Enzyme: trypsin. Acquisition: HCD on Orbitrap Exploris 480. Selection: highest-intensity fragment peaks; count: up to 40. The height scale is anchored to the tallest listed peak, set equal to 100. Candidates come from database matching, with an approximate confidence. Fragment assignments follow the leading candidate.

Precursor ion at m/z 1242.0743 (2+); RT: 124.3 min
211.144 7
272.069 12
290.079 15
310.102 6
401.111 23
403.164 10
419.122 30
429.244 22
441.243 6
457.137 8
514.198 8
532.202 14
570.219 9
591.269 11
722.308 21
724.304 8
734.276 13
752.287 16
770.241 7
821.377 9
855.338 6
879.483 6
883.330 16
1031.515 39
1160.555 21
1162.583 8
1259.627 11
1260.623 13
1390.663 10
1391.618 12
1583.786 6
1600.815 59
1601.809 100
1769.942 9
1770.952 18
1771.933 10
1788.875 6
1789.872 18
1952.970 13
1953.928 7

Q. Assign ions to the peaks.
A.
| m/z | ion |
|---|---|
| 211.144 | internal PL |
| 272.069 | b2-H2O |
| 290.079 | b2 |
| 401.111 | b3-H2O |
| 403.164 | internal C(+57.02)EI |
| 419.122 | b3 |
| 514.198 | b4-H2O |
| 532.202 | b4 |
| 591.269 | y5 |
| 722.308 | y6 |
| 734.276 | b6-H2O |
| 752.287 | b6 |
| 821.377 | y7 |
| 855.338 | a7 |
| 883.330 | b7 |
| 1031.515 | y9 |
| 1160.555 | y10 |
| 1259.627 | y11 |
| 1260.623 | y11 M+1 |
| 1390.663 | y12 |
| 1583.786 | y14-NH3 |
| 1600.815 | y14 |
| 1601.809 | y14 M+1 |
| 1788.875 | y16 |

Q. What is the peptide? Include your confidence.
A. EC(+57.02)EIYGMPLMVEPLVMQDNSK [0.99]

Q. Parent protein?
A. Aldolase (RL0646, Q1MLL3, Rhizobium johnstonii), residues 139 to 159 (other genes whose proteins hold it: 16).